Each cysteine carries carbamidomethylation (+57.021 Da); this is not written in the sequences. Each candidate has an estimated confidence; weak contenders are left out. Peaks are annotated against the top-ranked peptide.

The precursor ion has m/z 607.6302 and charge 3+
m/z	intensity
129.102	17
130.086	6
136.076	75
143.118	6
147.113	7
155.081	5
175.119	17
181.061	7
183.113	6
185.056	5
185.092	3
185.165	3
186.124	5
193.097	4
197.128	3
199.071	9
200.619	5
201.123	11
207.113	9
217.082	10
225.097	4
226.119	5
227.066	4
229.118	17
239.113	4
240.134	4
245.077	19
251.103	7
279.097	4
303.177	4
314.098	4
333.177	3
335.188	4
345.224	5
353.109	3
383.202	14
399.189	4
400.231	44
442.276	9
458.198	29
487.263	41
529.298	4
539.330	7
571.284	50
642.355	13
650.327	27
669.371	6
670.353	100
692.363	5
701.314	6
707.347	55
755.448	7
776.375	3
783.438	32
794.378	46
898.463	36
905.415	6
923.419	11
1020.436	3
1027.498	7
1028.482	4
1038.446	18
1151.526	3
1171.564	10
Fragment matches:
175.119 y1 +R
303.177 y3 +GA
400.231 y4 +P
200.619 y4^2+
487.263 y5 +S
650.327 y6 +Y
707.347 y7 +G
794.378 y8 +S
923.419 y9 +E
1038.446 y10 +D
1151.526 y11 +I
458.198 b4
571.284 b5 +I
670.353 b6 +V
783.438 b7 +I
898.463 b8 +D
1027.498 b9 +E
1171.564 b11 +SG
383.202 y4-NH3
776.375 y8-H2O
905.415 y9-H2O
1020.436 y10-H2O
642.355 a6
155.081 int PG
185.092 int SP
199.071 int ES-H2O
201.123 int DI-CO
217.082 int ES
226.119 int PGA
227.066 int DE-H2O
229.118 int DI
245.077 int DE
251.103 int YS
136.076 immonium Y
Interpretation: DRADIVIDESGYSPGAR
ID confidence: 0.99
PTMs: none
Elemental formula: C76H121N23O29
Theoretical neutral mass: 1819.8701 Da
Share of listed intensity explained: 82%
Bond coverage: 12 of 16
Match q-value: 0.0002

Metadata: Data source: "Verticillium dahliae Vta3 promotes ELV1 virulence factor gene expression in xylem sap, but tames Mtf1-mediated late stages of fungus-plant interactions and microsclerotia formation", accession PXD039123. The biological source of the sample is Verticillium dahliae JR2. Enzyme used for proteolysis: trypsin. Instrument for these spectra: Q Exactive HF. These are deconvoluted peaks, so an ion of higher charge, the precursor included, can appear at its 1+ m/z.